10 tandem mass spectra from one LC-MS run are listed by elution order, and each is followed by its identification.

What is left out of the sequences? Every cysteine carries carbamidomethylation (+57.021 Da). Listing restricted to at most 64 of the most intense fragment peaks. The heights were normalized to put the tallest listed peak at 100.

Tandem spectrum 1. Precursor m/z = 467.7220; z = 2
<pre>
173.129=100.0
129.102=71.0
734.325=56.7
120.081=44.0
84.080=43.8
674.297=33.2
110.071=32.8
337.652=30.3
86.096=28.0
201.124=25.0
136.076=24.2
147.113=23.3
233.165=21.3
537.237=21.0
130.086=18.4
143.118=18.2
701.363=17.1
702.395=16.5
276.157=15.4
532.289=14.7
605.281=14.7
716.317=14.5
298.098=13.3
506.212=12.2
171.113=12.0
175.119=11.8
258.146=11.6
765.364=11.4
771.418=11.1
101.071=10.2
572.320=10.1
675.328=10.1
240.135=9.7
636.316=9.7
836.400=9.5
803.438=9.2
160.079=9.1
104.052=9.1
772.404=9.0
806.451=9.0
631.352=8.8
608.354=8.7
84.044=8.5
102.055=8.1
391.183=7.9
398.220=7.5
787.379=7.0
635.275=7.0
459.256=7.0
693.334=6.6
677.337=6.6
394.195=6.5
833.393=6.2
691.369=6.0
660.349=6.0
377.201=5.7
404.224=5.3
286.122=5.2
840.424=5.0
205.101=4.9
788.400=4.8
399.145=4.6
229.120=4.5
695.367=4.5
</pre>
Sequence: TVEVDDEK, 99%
Backbone bonds with an ion: 7 of 7
Protein's organism: Toxoplasma gondii
Peak identities: 84.044 = immonium E-H2O, 84.080 = immonium K-NH3, 102.055 = immonium E, 129.102 = y1-H2O, 130.086 = y1-NH3, 147.113 = y1, 173.129 = a2, 201.124 = b2, 258.146 = y2-H2O, 276.157 = y2, 391.183 = y3, 506.212 = y4, 605.281 = y5, 716.317 = y6-H2O, 734.325 = y6, 833.393 = y7
Likely also present: MTAVQTQR [z=2] - 175.119 = y1, 404.224 = y3, 532.289 = y4, 631.352 = y5, 702.395 = y6, 803.438 = y7

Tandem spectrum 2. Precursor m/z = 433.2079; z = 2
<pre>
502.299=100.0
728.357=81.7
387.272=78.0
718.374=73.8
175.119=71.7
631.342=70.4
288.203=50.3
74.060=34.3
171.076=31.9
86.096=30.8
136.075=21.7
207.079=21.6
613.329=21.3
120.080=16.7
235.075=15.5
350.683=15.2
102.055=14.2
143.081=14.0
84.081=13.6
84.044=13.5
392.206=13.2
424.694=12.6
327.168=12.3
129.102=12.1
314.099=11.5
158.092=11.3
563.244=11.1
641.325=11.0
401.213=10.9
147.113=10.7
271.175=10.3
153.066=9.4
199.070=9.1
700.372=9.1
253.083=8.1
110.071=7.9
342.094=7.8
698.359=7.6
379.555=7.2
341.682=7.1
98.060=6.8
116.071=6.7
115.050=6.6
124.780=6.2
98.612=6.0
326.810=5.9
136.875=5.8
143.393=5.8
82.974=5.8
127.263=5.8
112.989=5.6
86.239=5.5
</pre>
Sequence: M(ox)SEDVLR, 99%
Backbone bonds with an ion: 6 of 6
Protein's organism: Toxoplasma gondii
Peak identities: 84.044 = immonium E-H2O, 86.096 = immonium L/I, 102.055 = immonium E, 158.092 = y1-NH3, 171.076 = b2-CH4SO, 175.119 = y1, 207.079 = a2, 235.075 = b2, 271.175 = y2-NH3, 288.203 = y2, 350.683 = y6-H2O++, 387.272 = y3, 424.694 = precursor-NH3++, 502.299 = y4, 613.329 = y5-H2O, 631.342 = y5, 718.374 = y6

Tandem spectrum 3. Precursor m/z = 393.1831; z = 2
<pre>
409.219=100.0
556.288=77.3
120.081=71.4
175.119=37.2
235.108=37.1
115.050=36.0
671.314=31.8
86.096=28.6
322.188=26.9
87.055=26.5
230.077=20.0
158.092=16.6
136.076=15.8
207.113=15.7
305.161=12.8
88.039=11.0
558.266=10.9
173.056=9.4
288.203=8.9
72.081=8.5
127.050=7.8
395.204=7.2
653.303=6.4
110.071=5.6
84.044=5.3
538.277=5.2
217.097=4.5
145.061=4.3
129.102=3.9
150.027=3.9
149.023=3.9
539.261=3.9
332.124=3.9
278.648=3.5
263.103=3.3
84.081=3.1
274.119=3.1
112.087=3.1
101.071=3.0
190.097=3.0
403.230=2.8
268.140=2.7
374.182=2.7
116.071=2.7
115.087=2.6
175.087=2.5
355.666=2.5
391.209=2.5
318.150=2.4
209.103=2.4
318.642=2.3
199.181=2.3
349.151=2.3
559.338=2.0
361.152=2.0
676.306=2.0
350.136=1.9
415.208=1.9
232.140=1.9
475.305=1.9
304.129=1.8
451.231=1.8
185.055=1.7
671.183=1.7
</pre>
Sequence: GGDFSFR, 99%
Backbone bonds with an ion: 5 of 6
Protein's organism: Toxoplasma gondii
Peak identities: 87.055 = a2, 88.039 = immonium D, 112.087 = immonium R-NH3, 115.050 = b2, 120.081 = immonium F, 145.061 = internal GD-CO, 158.092 = y1-NH3, 173.056 = internal GD, 175.119 = y1, 207.113 = internal FS-CO, 217.097 = internal FS-H2O, 230.077 = b3, 235.108 = internal FS, 263.103 = internal DF, 278.648 = y4++, 305.161 = y2-NH3, 322.188 = y2, 332.124 = internal DFS-H2O, 350.136 = internal DFS, 355.666 = y6-H2O++, 391.209 = y3-H2O, 409.219 = y3, 538.277 = y4-H2O, 539.261 = y4-NH3, 556.288 = y4, 653.303 = y5-H2O, 671.314 = y5

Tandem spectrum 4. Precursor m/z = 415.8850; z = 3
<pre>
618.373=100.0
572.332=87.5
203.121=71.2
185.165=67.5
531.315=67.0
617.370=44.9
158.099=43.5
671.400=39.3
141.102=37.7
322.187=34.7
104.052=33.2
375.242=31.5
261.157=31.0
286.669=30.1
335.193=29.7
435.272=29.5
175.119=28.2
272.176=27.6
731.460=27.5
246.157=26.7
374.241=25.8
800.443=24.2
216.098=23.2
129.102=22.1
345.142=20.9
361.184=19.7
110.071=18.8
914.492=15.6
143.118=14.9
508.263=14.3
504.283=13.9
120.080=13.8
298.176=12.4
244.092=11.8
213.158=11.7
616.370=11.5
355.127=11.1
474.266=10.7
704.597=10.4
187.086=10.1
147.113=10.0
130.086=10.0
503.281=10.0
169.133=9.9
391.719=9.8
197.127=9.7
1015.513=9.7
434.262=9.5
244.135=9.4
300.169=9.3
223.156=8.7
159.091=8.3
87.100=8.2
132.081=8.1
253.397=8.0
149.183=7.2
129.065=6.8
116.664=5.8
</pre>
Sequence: MVTNEVHIFR, 99%
Backbone bonds with an ion: 7 of 9
Protein's organism: Toxoplasma gondii
Peak identities: 104.052 = immonium M, 110.071 = immonium H, 120.080 = immonium F, 175.119 = y1, 203.121 = a2, 286.669 = y4++, 322.187 = y2, 345.142 = internal TNE, 391.719 = y6-H2O++, 435.272 = y3, 572.332 = y4, 671.400 = y5, 800.443 = y6, 914.492 = y7

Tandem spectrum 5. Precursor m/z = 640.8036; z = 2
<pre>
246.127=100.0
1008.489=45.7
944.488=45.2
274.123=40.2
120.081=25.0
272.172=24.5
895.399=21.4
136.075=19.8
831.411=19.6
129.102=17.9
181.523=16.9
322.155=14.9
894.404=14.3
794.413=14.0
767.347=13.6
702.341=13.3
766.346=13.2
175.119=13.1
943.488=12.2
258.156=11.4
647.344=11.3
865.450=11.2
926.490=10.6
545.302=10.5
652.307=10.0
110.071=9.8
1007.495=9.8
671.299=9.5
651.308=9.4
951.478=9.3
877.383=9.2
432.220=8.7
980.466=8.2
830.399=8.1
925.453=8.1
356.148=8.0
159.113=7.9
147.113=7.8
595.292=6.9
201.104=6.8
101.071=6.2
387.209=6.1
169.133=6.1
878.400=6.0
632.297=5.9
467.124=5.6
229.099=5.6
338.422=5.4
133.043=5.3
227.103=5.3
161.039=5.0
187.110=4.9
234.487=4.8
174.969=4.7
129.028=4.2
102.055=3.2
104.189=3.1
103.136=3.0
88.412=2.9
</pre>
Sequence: CIIQDTLDM(ox)R, 99%
Backbone bonds with an ion: 6 of 9
Protein's organism: Toxoplasma gondii
Peak identities: 101.071 = immonium Q, 133.043 = a1, 175.119 = y1, 246.127 = a2, 258.156 = y2-CH4SO, 274.123 = b2, 322.155 = y2, 387.209 = b3, 632.297 = precursor-NH3++, 651.308 = y5, 702.341 = y6-CH4SO, 766.346 = y6, 830.399 = y7-CH4SO, 877.383 = y7-NH3, 894.404 = y7, 943.488 = y8-CH4SO, 1007.495 = y8

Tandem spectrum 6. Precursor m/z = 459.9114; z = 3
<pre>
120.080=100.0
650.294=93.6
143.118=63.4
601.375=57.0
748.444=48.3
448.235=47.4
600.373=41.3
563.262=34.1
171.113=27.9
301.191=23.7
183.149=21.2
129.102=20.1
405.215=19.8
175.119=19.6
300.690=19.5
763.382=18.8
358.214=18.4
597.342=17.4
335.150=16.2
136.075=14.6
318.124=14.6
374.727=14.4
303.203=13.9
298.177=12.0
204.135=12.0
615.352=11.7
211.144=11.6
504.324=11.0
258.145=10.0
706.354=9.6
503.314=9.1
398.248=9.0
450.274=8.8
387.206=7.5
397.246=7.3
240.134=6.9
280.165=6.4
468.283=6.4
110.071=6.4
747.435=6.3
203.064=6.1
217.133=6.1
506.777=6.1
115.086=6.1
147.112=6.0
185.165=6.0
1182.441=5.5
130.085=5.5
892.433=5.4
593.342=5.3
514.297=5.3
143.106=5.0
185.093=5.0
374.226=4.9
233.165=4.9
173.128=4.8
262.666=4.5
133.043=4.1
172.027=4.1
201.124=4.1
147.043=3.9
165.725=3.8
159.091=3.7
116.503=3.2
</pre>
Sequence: EKPIFLSDICR, 99%
Backbone bonds with an ion: 8 of 10
Protein's organism: Toxoplasma gondii
Peak identities: 120.080 = immonium F, 133.043 = immonium C(cam), 175.119 = y1, 240.134 = b2-H2O, 258.145 = b2, 318.124 = y2-NH3, 335.150 = y2, 358.214 = internal PIF, 448.235 = y3, 450.274 = b4-H2O, 468.283 = b4, 563.262 = y4, 597.342 = b5-H2O, 615.352 = b5, 650.294 = y5, 763.382 = y6, 892.433 = y7-H2O

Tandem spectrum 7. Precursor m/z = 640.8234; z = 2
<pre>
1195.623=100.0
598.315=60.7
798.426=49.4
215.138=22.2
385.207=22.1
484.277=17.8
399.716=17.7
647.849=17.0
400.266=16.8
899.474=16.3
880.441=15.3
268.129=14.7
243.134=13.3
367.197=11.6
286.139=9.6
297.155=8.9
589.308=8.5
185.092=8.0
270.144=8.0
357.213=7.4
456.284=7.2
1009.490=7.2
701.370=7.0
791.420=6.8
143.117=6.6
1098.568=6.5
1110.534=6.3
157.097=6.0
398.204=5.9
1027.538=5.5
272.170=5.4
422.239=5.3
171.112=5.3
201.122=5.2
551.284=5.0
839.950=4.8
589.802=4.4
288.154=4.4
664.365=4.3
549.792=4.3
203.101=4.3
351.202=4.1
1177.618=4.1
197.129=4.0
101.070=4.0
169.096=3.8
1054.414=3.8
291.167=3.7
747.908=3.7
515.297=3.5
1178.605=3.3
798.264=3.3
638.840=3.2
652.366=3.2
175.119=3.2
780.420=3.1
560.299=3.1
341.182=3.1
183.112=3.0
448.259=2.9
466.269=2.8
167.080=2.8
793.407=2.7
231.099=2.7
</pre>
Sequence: GLTESELEAGFK, 90%
Backbone bonds with an ion: 8 of 11
Protein's organism: Toxoplasma gondii
Peak identities: 143.117 = a2, 171.112 = b2, 351.202 = y3, 422.239 = y4, 551.284 = y5, 664.365 = y6, 793.407 = y7, 880.441 = y8, 1009.490 = y9, 1110.534 = y10

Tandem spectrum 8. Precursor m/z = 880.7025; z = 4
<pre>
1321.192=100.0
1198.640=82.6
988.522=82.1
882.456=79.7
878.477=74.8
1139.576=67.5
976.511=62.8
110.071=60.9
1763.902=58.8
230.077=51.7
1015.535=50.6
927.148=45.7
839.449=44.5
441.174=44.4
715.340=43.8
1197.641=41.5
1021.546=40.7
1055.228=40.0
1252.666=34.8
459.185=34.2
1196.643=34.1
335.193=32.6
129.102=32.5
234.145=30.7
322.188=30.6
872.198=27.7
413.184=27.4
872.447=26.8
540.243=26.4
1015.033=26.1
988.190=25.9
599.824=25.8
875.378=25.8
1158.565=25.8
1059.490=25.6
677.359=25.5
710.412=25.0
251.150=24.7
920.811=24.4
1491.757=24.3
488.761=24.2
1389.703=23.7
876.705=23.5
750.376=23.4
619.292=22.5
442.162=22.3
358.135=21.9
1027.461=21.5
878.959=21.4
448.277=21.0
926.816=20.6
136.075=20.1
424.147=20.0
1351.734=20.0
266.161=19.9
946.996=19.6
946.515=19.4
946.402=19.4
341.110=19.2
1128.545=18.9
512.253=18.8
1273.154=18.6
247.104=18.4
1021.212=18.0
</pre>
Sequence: DNQTVALHPSTVLDHKPEWVIYHEYVLTSK, 99%
Backbone bonds with an ion: 17 of 29
Protein's organism: Toxoplasma gondii
Peak identities: 110.071 = immonium H, 129.102 = y1-H2O, 136.075 = immonium Y, 230.077 = b2, 234.145 = y2, 251.150 = internal LH, 266.161 = internal HK, 322.188 = internal ALH, 335.193 = y3, 341.110 = b3-NH3, 358.135 = b3, 413.184 = internal PEW, 441.174 = b4-H2O, 442.162 = b4-NH3, 448.277 = y4, 459.185 = b4, 488.761 = y8++, 512.253 = internal PEWV, 540.243 = b5-H2O, 710.412 = y6, 839.449 = y7, 878.959 = b16++, 882.456 = y14++, 926.816 = y23+++, 927.148 = y23+++ 13C, 976.511 = y8, 988.190 = y25+++, 988.522 = y25+++ 13C, 1015.033 = y16++, 1015.535 = y16++ 13C, 1021.212 = y26+++, 1021.546 = y26+++ 13C, 1139.576 = y9, 1252.666 = y10, 1321.192 = y22++, 1351.734 = y11, 1491.757 = b14, 1763.902 = y14
Likely also present: QVAESSLQKPVSEVVIACPPWCR [z=3] - 715.340 = y5, 946.402 = y7, 1059.490 = y8, 1158.565 = y9

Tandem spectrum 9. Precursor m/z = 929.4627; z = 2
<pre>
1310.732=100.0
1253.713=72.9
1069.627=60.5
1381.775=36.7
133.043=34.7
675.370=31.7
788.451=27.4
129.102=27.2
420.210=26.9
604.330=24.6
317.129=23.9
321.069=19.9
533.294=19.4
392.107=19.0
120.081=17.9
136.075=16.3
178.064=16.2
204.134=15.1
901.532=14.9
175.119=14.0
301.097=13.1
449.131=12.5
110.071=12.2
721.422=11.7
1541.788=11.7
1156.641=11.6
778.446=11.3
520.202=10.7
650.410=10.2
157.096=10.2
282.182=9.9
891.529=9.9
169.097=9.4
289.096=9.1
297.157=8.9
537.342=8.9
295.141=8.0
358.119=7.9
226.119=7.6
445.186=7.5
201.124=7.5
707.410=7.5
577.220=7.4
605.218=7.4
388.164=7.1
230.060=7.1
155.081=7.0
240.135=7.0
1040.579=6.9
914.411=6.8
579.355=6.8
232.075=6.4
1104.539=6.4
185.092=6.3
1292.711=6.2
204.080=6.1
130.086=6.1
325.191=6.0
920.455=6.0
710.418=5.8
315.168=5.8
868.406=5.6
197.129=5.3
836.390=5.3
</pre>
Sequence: GVCCAGPSPALLAALSEGK, 99%
Backbone bonds with an ion: 13 of 18
Protein's organism: Toxoplasma gondii
Peak identities: 129.102 = a2, 130.086 = y1-NH3, 133.043 = immonium C(cam), 155.081 = internal GP, 157.096 = b2, 169.097 = internal PA, 185.092 = internal PS, 201.124 = internal LS, 204.080 = internal CA-CO, 204.134 = y2, 226.119 = internal AGP, 232.075 = internal CA, 282.182 = internal PAL, 289.096 = internal CAG, 315.168 = y3-H2O, 317.129 = b3, 321.069 = internal CC, 392.107 = internal CCA, 420.210 = y4, 449.131 = internal CCAG, 533.294 = y5, 537.342 = internal PALLAA, 577.220 = a6, 579.355 = internal PSPALL, 604.330 = y6, 605.218 = b6, 675.370 = y7, 788.451 = y8, 901.532 = y9, 920.455 = precursor-H2O++, 1069.627 = y11, 1253.713 = y13, 1292.711 = y14-H2O, 1310.732 = y14, 1381.775 = y15, 1541.788 = y16

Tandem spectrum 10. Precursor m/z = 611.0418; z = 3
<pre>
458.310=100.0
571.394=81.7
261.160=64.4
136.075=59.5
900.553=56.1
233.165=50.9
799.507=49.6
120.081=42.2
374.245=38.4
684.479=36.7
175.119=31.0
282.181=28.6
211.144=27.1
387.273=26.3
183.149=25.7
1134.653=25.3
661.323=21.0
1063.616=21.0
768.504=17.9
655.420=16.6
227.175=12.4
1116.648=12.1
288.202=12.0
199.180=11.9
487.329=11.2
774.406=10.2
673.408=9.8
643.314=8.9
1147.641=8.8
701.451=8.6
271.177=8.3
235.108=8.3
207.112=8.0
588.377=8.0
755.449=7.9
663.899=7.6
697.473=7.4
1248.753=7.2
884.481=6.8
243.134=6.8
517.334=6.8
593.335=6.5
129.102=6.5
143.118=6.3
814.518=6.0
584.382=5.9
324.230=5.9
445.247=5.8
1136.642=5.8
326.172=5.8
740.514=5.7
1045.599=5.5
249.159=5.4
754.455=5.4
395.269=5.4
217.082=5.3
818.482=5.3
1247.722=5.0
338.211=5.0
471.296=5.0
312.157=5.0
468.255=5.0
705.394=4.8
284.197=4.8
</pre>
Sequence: FLLLPLAYTDLLAVLR, 99%
Backbone bonds with an ion: 14 of 15
Protein's organism: Toxoplasma gondii
Peak identities: 120.081 = immonium F, 136.075 = immonium Y, 175.119 = y1, 183.149 = internal LP-CO, 199.180 = internal LL-CO, 207.112 = internal AY-CO, 211.144 = internal LP, 217.082 = internal TD, 227.175 = internal LL, 233.165 = a2, 235.108 = internal AY, 261.160 = b2, 271.177 = y2-NH3, 282.181 = internal PLA, 284.197 = internal LAV, 288.202 = y2, 324.230 = internal LLP, 374.245 = b3, 387.273 = y3, 395.269 = internal LPLA, 445.247 = internal PLAY, 458.310 = y4, 487.329 = b4, 571.394 = y5, 584.382 = b5, 661.323 = internal PLAYTD, 663.899 = y12-H2O++, 684.479 = y6, 697.473 = b6, 768.504 = b7, 799.507 = y7, 900.553 = y8, 1045.599 = y9-H2O, 1063.616 = y9, 1116.648 = y10-H2O, 1134.653 = y10, 1147.641 = b10

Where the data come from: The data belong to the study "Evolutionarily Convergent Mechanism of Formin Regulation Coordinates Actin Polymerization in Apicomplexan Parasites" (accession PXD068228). In terms of species, the sample is from Toxoplasma gondii ME49. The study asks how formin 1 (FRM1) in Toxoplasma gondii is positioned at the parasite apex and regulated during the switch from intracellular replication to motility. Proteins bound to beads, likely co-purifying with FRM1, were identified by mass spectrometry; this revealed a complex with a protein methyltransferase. Sample conditions: strain: ME49; extract: in-gel tryptic digest. The proteins had been digested by trypsin. Which instrument? Orbitrap Eclipse.